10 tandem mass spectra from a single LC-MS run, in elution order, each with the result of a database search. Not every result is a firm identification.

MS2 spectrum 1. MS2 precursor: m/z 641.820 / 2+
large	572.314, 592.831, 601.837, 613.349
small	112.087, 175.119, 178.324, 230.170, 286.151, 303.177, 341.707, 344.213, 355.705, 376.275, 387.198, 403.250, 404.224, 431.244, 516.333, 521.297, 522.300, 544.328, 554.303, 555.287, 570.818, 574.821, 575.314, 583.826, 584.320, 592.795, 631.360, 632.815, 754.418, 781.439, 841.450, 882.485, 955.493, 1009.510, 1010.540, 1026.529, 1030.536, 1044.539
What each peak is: 175.119 -> y1 +R, 303.177 -> y2 +Q, 404.224 -> y3 +T, 572.314 -> y5 +PA, 344.213 -> b1 +(tmt)-N, 431.244 -> b2 +S, 544.328 -> b3 +L, 286.151 -> y2-NH3, 387.198 -> y3-NH3, 554.303 -> y5-H2O, 555.287 -> y5-NH3, 754.418 -> y7-H3PO4, 841.450 -> y8-H3PO4, 613.349 -> b4-H3PO4, 781.439 -> b6-H3PO4, 882.485 -> b7-H3PO4, 1010.540 -> b8-H3PO4, 403.250 -> a2, 516.333 -> a3, 592.831 -> precursor-H3PO4++, 632.815 -> precursor-H2O++, 112.087 -> R-NH3 immonium, 230.170 -> intact tag
Peptide call: (tmt)-NSLS(ph)PATQR
How sure: firm
PTMs: a TMT 6/10/11-plex tag on the N-terminus and phosphorylation on S4; Measured neutral mass: 1281.625 Da

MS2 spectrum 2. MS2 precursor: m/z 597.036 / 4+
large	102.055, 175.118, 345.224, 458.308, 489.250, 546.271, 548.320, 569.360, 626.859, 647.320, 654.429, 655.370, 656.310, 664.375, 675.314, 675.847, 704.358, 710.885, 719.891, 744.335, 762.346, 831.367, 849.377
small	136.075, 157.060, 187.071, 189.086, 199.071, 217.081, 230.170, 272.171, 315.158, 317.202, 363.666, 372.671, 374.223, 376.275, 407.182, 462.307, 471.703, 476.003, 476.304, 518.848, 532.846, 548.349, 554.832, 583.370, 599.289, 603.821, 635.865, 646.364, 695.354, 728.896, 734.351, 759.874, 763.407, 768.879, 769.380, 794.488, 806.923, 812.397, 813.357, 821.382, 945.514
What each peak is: 175.118 -> y1 +R, 345.224 -> y3 +AV, 458.308 -> y4 +L, 654.429 -> y6 +PV, 603.821 -> y11++, 675.847 -> y13++ +GS, 704.358 -> y14++ +G, 768.879 -> y15++ +E, 812.397 -> y16++ +S, 317.202 -> b1 +(tmt)-S, 374.223 -> b2 +G, 489.250 -> b3 +D, 546.271 -> b4 +G, 675.314 -> b5 +E, 762.346 -> b6 +S, 849.377 -> b7 +S, 794.488 -> y8-H3PO4, 554.832 -> y11-H3PO4++, 626.859 -> y13-H3PO4++, 655.370 -> y14-H3PO4++, 695.354 -> y14-H2O++, 719.891 -> y15-H3PO4++, 759.874 -> y15-H2O++, 763.407 -> y16-H3PO4++, 806.923 -> y17-H3PO4++, 744.335 -> b6-H2O, 831.367 -> b7-H2O, 647.320 -> a5, 734.351 -> a6, 821.382 -> a7, 187.071 -> int GE, 189.086 -> int ES-CO, 199.071 -> int ES-H2O, 217.081 -> int ES, 102.055 -> E immonium, 230.170 -> intact tag, 769.380 -> y15++ M+1
Peptide call: (tmt)-SGDGESSEGGSSARAS(ph)PVLAVR
How sure: good
PTMs: a TMT 6/10/11-plex tag on the N-terminus and phosphorylation on S16; Measured neutral mass: 2384.115 Da

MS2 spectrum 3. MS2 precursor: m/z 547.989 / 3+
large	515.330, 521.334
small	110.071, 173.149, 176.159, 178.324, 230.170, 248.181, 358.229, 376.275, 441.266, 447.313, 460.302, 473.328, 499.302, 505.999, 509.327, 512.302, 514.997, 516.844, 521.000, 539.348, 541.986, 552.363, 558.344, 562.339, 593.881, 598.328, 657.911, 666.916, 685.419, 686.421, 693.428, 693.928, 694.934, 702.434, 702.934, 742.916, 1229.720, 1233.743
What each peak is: 376.275 -> y1 +K(tmt), 447.313 -> y2 +A, 562.339 -> y3 +D, 460.302 -> y4++ +K(tmt), 516.844 -> y5++ +I, 552.363 -> y6++ +A, 358.229 -> b2 +(tmt)-GA, 598.328 -> b7++, 593.881 -> y7-H3PO4++, 441.266 -> b3-H3PO4, 512.302 -> b4-H3PO4, 515.330 -> precursor-H3PO4+++, 541.986 -> precursor-H2O+++, 230.170 -> intact tag
Peptide call: (tmt)-GAT(ph)AIK(tmt)DAK(tmt)
How sure: firm
PTMs: a TMT 6/10/11-plex tag on the N-terminus, phosphorylation on T3, a TMT 6/10/11-plex tag on K6 and a TMT 6/10/11-plex tag on K9; Measured neutral mass: 1640.945 Da

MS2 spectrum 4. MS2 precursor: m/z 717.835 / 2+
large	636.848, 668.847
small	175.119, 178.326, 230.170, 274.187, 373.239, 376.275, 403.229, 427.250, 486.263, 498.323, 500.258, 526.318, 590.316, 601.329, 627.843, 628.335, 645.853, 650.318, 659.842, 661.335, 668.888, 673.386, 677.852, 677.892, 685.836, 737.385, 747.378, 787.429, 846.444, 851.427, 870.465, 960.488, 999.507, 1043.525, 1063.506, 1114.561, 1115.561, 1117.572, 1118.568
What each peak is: 175.119 -> y1 +R, 274.187 -> y2 +V, 403.229 -> y3 +E, 590.316 -> b3 +(tmt)-M(ox)NV, 737.385 -> b4 +F, 851.427 -> b5 +N, 486.263 -> y4-H3PO4, 747.378 -> y6-H3PO4, 846.444 -> y7-H3PO4, 960.488 -> y8-H3PO4, 427.250 -> b2-CH4SO, 526.318 -> b3-CH4SO, 673.386 -> b4-CH4SO, 787.429 -> b5-CH4SO, 1063.506 -> b7-H3PO4, 668.847 -> precursor-H3PO4++, 685.836 -> precursor-CH4SO++, 230.170 -> intact tag
Peptide call: (tmt)-M(ox)NVFNT(ph)EVR
How sure: firm
PTMs: a TMT 6/10/11-plex tag on the N-terminus, oxidation on M1 and phosphorylation on T6; Measured neutral mass: 1433.655 Da

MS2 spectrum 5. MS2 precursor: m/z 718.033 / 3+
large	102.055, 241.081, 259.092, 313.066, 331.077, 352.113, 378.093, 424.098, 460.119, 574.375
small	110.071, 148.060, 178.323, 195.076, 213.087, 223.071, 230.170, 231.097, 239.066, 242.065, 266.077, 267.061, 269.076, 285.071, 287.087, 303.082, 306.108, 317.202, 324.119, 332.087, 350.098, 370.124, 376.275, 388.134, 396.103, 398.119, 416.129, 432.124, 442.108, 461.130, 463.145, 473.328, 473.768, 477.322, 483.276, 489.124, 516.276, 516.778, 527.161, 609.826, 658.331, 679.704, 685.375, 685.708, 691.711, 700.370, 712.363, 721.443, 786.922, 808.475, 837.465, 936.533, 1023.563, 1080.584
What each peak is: 376.275 -> y1 +K(tmt), 477.322 -> y2 +T, 574.375 -> y3 +P, 721.443 -> y4 +F, 808.475 -> y5 +S, 936.533 -> y6 +Q, 1023.563 -> y7 +S, 1080.584 -> y8 +G, 317.202 -> b1 +(tmt)-S, 483.276 -> b3-H3PO4, 837.465 -> b7-H3PO4, 516.276 -> b9-H3PO4++, 685.375 -> precursor-H3PO4+++, 110.071 -> H immonium, 230.170 -> intact tag, 516.778 -> b9-H3PO4++ M+1, 685.708 -> precursor-H3PO4+++ M+1
Peptide call: (tmt)-SPS(ph)PLSGHGSQSFPTK(tmt)
How sure: fair
Close rivals: (tmt)-SPSPLS(ph)GHGSQSFPTK(tmt) (speculative)
Positional isomers that this scan does not fully resolve.
Measured neutral mass: 2151.077 Da

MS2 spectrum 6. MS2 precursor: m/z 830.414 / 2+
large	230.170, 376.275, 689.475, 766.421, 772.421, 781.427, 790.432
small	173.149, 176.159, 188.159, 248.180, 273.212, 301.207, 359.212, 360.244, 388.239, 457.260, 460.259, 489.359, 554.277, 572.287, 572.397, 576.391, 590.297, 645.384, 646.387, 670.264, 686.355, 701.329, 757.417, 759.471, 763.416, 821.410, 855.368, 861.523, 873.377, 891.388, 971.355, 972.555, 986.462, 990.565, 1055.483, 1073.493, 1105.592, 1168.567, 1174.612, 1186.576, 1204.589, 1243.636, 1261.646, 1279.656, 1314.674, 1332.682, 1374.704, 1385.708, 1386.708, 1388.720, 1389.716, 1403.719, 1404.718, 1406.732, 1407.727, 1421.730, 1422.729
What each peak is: 376.275 -> y1 +K(tmt), 489.359 -> y2 +L, 576.391 -> y3 +S, 689.475 -> y4 +L, 861.523 -> y6 +GD, 990.565 -> y7 +E, 1105.592 -> y8 +D, 301.207 -> b1 +(tmt)-A, 388.239 -> b2 +S, 670.264 -> b4 +S(ph)D, 971.355 -> b7 +EGD, 972.555 -> y7-H2O, 1174.612 -> y9-H3PO4, 1261.646 -> y10-H3PO4, 457.260 -> b3-H3PO4, 572.287 -> b4-H3PO4, 701.329 -> b5-H3PO4, 873.377 -> b7-H3PO4, 986.462 -> b8-H3PO4, 1073.493 -> b9-H3PO4, 1186.576 -> b10-H3PO4, 273.212 -> a1, 360.244 -> a2, 781.427 -> precursor-H3PO4++, 821.410 -> precursor-H2O++, 230.170 -> intact tag
Peptide call: (tmt)-ASS(ph)DEGDLSLK(tmt)
How sure: firm
PTMs: a TMT 6/10/11-plex tag on the N-terminus, phosphorylation on S3 and a TMT 6/10/11-plex tag on K11; Measured neutral mass: 1658.813 Da

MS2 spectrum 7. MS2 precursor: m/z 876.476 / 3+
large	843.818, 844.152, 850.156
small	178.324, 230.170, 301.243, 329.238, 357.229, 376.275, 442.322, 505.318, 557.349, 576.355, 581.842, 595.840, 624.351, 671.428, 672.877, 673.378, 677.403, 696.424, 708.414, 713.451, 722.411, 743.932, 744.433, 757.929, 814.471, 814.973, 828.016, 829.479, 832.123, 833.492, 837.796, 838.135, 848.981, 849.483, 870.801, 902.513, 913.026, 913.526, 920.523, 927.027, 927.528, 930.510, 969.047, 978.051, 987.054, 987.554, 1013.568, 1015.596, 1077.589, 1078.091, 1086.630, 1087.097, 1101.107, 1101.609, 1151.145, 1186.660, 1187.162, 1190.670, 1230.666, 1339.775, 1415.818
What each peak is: 376.275 -> y1 +K(tmt), 505.318 -> y2 +E, 576.355 -> y3 +A, 677.403 -> y4 +T, 833.492 -> y6 +GV, 329.238 -> b1 +(tmt)-V, 442.322 -> b2 +L, 557.349 -> b3 +D, 713.451 -> b4 +R, 357.229 -> b4++, 1190.670 -> b9, 595.840 -> b9++, 624.351 -> b10++ +G, 672.877 -> b11++ +P, 722.411 -> b12++ +V, 757.929 -> b13++ +A, 814.471 -> b14++ +I, 902.513 -> y7-H3PO4, 1015.596 -> y8-H3PO4, 1086.630 -> y9-H3PO4, 1339.775 -> y12-H3PO4, 987.054 -> y18-H3PO4++, 1101.107 -> y20-H3PO4++, 696.424 -> b4-NH3, 1230.666 -> b10-NH3, 848.981 -> b15-H3PO4++, 927.027 -> b17-H3PO4++, 1077.589 -> b20-H3PO4++, 301.243 -> a1, 843.818 -> precursor-H3PO4+++, 870.801 -> precursor-NH3+++, 230.170 -> intact tag, 673.378 -> b11++ M+1, 814.973 -> b14++ M+1, 849.483 -> b15-H3PO4++ M+1, 927.528 -> b17-H3PO4++ M+1, 987.554 -> y18-H3PO4++ M+1, 1078.091 -> b20-H3PO4++ M+1, 1101.609 -> y20-H3PO4++ M+1
Peptide call: (tmt)-VLDRPGPPEGPVAIS(ph)GVTAEK(tmt)
How sure: firm
PTMs: a TMT 6/10/11-plex tag on the N-terminus, phosphorylation on S15 and a TMT 6/10/11-plex tag on K21; Measured neutral mass: 2626.406 Da

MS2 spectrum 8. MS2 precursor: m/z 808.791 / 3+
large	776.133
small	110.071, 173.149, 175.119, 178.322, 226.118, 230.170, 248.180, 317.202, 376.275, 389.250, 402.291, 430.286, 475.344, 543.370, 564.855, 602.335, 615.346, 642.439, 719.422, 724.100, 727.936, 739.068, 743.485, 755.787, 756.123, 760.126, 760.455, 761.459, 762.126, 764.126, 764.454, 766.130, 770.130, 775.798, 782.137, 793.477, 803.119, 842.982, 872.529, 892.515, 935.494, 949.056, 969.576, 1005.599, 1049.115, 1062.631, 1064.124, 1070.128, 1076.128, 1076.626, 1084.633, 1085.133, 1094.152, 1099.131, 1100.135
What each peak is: 175.119 -> y1 +R, 389.250 -> y3 +TL, 615.346 -> y5 +PE, 564.855 -> y7++ +RK(tmt), 317.202 -> b1 +(tmt)-S, 430.286 -> b2 +L, 543.370 -> b3 +L, 642.439 -> b4 +V, 743.485 -> b5 +T, 872.529 -> b6 +E, 727.936 -> y11-H3PO4++, 842.982 -> y13-H3PO4++, 892.515 -> y14-H3PO4++, 949.056 -> y15-H3PO4++, 1005.599 -> y16-H3PO4++, 969.576 -> b14-H3PO4++, 402.291 -> a2, 776.133 -> precursor-H3PO4+++, 803.119 -> precursor-NH3+++, 230.170 -> intact tag
Peptide call: (tmt)-SLLVTELGSS(ph)RK(tmt)PETLR
How sure: tentative
Close rivals: (tmt)-SLLVTELGS(ph)SRK(tmt)PETLR (tentative)
Positional isomers that this scan does not fully resolve.
Measured neutral mass: 2423.351 Da

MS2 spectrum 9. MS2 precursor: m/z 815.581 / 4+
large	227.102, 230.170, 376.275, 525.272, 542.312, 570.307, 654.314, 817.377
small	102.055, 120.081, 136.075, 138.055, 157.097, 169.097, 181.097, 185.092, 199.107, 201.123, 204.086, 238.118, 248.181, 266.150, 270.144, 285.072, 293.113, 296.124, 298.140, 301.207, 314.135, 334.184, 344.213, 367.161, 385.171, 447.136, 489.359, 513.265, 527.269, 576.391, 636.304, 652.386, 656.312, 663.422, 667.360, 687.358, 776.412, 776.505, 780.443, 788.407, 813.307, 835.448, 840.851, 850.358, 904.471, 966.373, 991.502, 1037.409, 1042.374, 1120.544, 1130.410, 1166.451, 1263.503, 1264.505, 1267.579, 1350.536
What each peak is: 376.275 -> y1 +K(tmt), 525.272 -> y2 +C(mmts), 654.314 -> y3 +E, 817.377 -> y4 +Y, 966.373 -> y5 +C(mmts), 1037.409 -> y6 +A, 1166.451 -> y7 +E, 1263.503 -> y8 +P, 1350.536 -> y9 +S, 344.213 -> b2 +(tmt)-GG, 570.307 -> b4 +PE, 667.360 -> b5 +P, 835.448 -> b7 +PA, 636.304 -> y3-H2O, 904.471 -> b8-H3PO4, 991.502 -> b9-H3PO4, 1120.544 -> b10-H3PO4, 1267.579 -> b11-H3PO4, 542.312 -> a4, 157.097 -> int SP-CO, 169.097 -> int PA, 185.092 -> int SP, 199.107 -> int PE-CO, 201.123 -> int SL, 227.102 -> int PE, 266.150 -> int PPA, 293.113 -> int YE, 296.124 -> int SPE-H2O, 298.140 -> int PEA, 314.135 -> int SPE, 385.171 -> int SPEA, 447.136 -> int PEAC(mmts), 102.055 -> E immonium, 136.075 -> Y immonium, 230.170 -> intact tag, 1264.505 -> y8 M+1
Peptide call: (tmt)-GGPEPPAS(ph)SEM(ox)DDNSLSPEAC(mmts)YEC(mmts)K(tmt)
How sure: tentative
Close rivals: (tmt)-GGPEPPASS(ph)EM(ox)DDNSLSPEAC(mmts)YEC(mmts)K(tmt) (tentative); (tmt)-GGPEPPASSEM(ox)DDNS(ph)LSPEAC(mmts)YEC(mmts)K(tmt) (speculative)
Positional isomers that this scan does not fully resolve.
Measured neutral mass: 3258.295 Da

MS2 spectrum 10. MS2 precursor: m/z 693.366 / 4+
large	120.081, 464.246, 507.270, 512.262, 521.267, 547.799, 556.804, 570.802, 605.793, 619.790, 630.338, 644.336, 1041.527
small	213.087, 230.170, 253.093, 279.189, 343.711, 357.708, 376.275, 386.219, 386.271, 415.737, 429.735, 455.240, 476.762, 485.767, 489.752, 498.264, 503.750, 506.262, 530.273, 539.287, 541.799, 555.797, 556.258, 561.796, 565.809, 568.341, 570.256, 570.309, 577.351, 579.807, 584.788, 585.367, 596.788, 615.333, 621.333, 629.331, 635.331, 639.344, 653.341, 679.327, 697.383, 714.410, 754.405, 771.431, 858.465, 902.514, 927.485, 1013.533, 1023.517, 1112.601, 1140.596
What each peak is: 376.275 -> y1 +K(tmt), 577.351 -> y3 +SN, 902.514 -> y6 +PDI, 1013.533 -> y7-H2O, 507.270 -> y7-H2O++, 584.788 -> b8-H2O++, 230.170 -> intact tag
Peptide call: (tmt)-EHLDC(mmts)LLSLLQAGAEPDISNK(tmt)
How sure: tentative
Measured neutral mass: 2769.435 Da

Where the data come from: The sample is from Mus musculus. Sample details: strain: C57BL/6J; material: quadriceps muscle; extract: TiO2 phosphopeptide enrichment (acetyl-lysine flow-through); sex: female; mixed groups: young, aged, aged + Corylin, pooled reference. Proteins were subjected to digestion with trypsin. Instrument: Orbitrap Fusion Lumos.